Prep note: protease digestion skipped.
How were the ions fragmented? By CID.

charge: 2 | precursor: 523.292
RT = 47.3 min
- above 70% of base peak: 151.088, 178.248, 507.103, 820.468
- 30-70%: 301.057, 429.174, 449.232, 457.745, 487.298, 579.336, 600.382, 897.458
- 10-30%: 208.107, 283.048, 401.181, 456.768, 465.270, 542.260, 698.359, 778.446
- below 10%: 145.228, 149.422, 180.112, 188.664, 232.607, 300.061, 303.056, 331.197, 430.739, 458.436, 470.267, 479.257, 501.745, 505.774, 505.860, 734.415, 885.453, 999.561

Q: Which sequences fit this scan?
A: QPGYLRAQL [99%]

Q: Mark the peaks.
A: 208.107 [b2-H2O], 331.197 [y3], 429.174 [b4-NH3], 449.232 [b8-NH3²⁺], 457.745 [b8²⁺], 470.267 [y4-NH3], 487.298 [y4], 542.260 [b5-NH3], 600.382 [y5], 698.359 [b6-NH3], 820.468 [y7], 897.458 [b8-NH3]

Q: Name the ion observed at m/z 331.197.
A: The m/z 331.197 peak is y3, meaning the last 3 residues (AQL), charge 1+.

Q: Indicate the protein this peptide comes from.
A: Histidine decarboxylase (HDC, P19113), residues 35 to 43.